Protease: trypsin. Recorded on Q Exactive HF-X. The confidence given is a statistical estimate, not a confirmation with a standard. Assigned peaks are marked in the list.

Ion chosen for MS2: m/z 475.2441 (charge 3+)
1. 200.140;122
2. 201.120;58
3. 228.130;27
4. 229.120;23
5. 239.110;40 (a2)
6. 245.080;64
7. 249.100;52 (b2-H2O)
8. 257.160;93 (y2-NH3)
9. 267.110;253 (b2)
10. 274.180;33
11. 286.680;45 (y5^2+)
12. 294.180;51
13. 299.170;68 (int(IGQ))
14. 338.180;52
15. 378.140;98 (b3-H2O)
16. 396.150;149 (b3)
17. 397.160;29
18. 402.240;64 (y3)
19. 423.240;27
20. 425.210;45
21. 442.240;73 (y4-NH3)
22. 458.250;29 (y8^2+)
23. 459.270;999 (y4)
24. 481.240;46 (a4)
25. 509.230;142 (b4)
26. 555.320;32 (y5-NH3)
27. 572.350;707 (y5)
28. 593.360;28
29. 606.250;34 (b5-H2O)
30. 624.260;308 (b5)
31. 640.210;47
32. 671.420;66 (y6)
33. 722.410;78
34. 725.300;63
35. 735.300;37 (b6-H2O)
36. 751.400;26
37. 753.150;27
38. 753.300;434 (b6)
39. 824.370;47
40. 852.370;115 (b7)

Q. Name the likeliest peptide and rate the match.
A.
* HEEIDEVIGQVR	almost certain, 99%